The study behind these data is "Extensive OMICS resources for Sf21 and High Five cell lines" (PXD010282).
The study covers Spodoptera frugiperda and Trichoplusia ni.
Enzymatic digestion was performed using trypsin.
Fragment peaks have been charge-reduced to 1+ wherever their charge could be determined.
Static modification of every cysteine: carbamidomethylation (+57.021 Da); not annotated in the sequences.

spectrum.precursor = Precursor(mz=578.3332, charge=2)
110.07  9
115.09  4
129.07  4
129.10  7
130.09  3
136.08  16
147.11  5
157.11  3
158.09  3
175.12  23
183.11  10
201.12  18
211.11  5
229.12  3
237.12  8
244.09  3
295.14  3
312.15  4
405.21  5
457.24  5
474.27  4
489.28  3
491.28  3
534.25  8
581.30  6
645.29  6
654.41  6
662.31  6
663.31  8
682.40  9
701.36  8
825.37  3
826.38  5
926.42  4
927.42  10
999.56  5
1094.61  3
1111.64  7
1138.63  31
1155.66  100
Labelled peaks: 175.12 = y1 | 474.27 = y4 | 999.56 = y10 | 682.40 = b7 | 491.28 = b10 2+ | 157.11 = y1-H2O | 158.09 = y1-NH3 | 457.24 = y4-NH3 | 654.41 = a7 | 1155.66 = precursor
Candidates:
1) RGGGQIIPTTR 0.70
Observed mass: 1154.652 Da